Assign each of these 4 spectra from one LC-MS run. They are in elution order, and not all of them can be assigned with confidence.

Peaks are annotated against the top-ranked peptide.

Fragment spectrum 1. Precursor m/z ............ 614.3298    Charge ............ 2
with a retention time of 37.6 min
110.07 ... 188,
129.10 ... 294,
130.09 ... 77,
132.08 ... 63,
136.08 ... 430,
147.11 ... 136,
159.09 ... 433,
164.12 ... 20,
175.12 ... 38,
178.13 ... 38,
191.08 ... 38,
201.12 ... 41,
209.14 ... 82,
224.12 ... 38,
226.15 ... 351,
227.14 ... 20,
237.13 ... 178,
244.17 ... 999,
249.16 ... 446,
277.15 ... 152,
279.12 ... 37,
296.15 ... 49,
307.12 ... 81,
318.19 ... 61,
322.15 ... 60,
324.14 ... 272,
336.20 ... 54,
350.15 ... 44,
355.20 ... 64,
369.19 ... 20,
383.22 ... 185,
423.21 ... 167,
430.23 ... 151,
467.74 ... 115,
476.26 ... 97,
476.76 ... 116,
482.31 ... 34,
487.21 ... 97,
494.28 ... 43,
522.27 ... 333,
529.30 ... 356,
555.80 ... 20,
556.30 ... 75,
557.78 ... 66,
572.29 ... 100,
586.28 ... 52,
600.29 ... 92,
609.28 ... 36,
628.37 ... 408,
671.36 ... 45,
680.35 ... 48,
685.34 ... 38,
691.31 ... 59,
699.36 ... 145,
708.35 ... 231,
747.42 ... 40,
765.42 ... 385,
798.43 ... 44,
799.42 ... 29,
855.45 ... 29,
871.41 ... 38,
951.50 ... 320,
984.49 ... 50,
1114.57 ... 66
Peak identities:
147.11	y1
244.17	y2
430.23	y4
529.30	y5
628.37	y6
765.42	y7
383.22	y7(2+)
951.50	y8
476.26	y8(2+)
1114.57	y9
557.78	y9(2+)
277.15	b2
600.29	b4
699.36	b5
798.43	b6
855.45	b7
984.49	b8
129.10	y1-H2O
130.09	y1-NH3
226.15	y2-H2O
227.14	y2-NH3
355.20	y3-H2O
747.42	y7-H2O
467.74	y8-NH3(2+)
249.16	a2
671.36	a5
237.13	internal-HV
296.15	internal-WH-CO
322.15	internal-YW-CO
324.14	internal-WH
336.20	internal-HVV
350.15	internal-YW
423.21	internal-WHV
487.21	internal-YWH
586.28	internal-YWHV
110.07	imm. H
136.08	imm. Y
159.09	imm. W
476.76	y8(2+) 13C
Peptide matches:
1. IYWHVVGEPK, 99%
Modified residues: none

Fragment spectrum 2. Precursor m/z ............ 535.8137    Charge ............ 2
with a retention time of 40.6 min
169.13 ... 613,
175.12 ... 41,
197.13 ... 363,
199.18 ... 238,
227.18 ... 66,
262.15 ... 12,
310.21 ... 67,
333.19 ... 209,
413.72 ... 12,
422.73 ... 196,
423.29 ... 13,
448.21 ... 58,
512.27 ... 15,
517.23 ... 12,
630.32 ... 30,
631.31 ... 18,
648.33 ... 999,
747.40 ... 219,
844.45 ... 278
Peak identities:
175.12	y1
262.15	y2
333.19	y3
448.21	y4
648.33	y6
747.40	y7
844.45	y8
422.73	y8(2+)
227.18	b2
423.29	b4
517.23	y5-H2O
630.32	y6-H2O
413.72	y8-H2O(2+)
199.18	a2
169.13	internal-PV-CO
197.13	internal-PV
310.21	internal-LPV
512.27	internal-PVLSD
Peptide matches:
1. LLPVLSDASR, 99%
Modified residues: none

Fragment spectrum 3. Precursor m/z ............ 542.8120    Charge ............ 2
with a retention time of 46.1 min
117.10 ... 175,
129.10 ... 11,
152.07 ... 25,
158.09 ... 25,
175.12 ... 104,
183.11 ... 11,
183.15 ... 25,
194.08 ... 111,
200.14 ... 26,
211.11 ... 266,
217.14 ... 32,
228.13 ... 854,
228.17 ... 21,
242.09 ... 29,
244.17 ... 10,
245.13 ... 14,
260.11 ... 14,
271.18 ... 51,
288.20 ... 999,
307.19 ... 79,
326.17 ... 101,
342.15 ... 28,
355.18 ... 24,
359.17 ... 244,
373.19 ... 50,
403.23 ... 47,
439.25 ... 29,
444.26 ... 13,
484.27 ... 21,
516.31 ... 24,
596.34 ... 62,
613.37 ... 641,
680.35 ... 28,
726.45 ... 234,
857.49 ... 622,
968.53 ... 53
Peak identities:
175.12	y1
288.20	y2
403.23	y3
516.31	y4
613.37	y5
307.19	y5(2+)
726.45	y6
857.49	y7
228.13	b2
359.17	b3
158.09	y1-NH3
271.18	y2-NH3
596.34	y5-NH3
968.53	y8-NH3
484.27	y8-H2O(2+)
211.11	b2-NH3
342.15	b3-NH3
200.14	a2
217.14	internal-ML-CO
245.13	internal-ML
260.11	internal-QM
326.17	internal-PLD
373.19	internal-QML
439.25	internal-LPLD
Peptide matches:
1. VQMLPLDLR, 99%
Modified residues: none

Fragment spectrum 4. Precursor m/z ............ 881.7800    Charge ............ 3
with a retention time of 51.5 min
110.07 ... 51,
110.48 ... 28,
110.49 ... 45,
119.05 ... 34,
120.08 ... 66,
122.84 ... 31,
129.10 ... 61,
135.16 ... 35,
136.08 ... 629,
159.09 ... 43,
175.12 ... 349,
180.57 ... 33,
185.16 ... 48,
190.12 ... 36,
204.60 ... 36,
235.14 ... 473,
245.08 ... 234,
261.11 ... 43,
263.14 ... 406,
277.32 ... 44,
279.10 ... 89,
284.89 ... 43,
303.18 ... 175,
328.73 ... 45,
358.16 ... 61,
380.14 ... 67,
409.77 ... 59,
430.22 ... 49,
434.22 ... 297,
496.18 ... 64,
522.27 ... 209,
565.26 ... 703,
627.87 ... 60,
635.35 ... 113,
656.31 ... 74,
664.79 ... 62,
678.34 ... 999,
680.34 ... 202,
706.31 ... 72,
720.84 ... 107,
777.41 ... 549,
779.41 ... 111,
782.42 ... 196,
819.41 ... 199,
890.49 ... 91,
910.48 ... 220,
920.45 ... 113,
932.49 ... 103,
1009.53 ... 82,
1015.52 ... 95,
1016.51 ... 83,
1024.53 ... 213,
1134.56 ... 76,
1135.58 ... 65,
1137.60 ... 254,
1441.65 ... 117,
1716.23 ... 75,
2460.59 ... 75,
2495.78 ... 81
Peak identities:
175.12	y1
303.18	y2
434.22	y3
565.26	y4
678.34	y5
777.41	y6
890.49	y7
1134.56	y9
245.08	internal-N[+0.9840]E
279.10	internal-YD
358.16	internal-EDI
380.14	internal-TYD
110.07	imm. H
136.08	imm. Y
Peptide matches:
1. RRIPIHN[+0.9840]EDITYDELVLMMQR, 70%
2. R[+0.9840]RIPIHNEDITYDELVLMMQR, 10%
3. RRIPIHNEDITYDELVLMMQR isolated at M+1, 5%

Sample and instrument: In terms of species, the sample is from Homo sapiens. Spectra were acquired by HCD fragmentation.